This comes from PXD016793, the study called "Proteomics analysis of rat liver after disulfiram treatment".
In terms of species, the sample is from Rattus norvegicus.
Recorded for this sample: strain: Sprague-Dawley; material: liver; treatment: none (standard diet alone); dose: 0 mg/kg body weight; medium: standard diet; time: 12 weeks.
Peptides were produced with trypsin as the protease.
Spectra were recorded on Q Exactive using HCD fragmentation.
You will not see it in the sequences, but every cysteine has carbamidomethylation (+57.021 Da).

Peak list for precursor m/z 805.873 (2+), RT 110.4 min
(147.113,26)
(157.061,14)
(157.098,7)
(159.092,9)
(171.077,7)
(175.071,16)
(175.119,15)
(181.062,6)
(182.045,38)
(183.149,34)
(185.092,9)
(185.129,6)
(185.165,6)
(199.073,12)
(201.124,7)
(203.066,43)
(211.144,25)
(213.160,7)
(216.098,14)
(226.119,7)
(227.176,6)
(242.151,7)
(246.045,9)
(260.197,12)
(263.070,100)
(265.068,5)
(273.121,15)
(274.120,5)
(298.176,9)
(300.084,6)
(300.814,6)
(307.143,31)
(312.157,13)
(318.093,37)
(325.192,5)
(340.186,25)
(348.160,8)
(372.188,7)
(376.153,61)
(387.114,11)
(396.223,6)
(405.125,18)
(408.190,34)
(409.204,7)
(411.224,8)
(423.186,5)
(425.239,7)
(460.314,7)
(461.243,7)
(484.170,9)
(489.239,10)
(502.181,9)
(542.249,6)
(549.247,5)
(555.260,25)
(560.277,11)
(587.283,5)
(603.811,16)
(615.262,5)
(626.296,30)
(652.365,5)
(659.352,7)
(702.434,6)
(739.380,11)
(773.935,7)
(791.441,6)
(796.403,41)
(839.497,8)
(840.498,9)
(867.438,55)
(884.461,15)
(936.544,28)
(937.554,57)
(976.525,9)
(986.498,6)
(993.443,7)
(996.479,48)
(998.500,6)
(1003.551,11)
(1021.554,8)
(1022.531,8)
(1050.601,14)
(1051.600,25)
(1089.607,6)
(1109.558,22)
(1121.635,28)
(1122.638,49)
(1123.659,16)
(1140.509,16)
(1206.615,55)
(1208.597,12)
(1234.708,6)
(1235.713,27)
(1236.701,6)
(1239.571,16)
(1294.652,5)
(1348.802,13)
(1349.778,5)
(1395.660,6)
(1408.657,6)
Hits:
1) SDDSPLEAGLAFTCK 0.99
Calculated monoisotopic mass: 1609.7294 Da
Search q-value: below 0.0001
Organism: Rattus norvegicus
Peak annotations: 147.11 is y1 | 175.07 is a2 | 203.07 is b2 | 242.15 is int(AGL) | 298.18 is int(SPL) | 300.08 is b3-18 | 307.14 is y2 | 318.09 is b3 | 340.19 is int(PLE) | 387.11 is b4-18 | 405.13 is b4 | 408.19 is y3 | 411.22 is int(PLEA) | 484.17 is b5-18 | 502.18 is b5 | 555.26 is y4 | 603.81 is y11^2 | 615.26 is b6 | 626.30 is y5 | 739.38 is y6 | 796.40 is y7 | 867.44 is y8 | 996.48 is y9 | 1109.56 is y10 | 1206.62 is y11
Probably mixed in: DM(ox)LLANPHELSLLK [z=2] - 260.20 is y2 | 263.07 is b2 | 376.15 is b3 | 460.31 is y4 | 489.24 is b4 | 560.28 is b5 | 702.43 is y6 | 839.50 is y7 | 936.54 is y8 | 1121.64 is y10 | 1234.71 is y11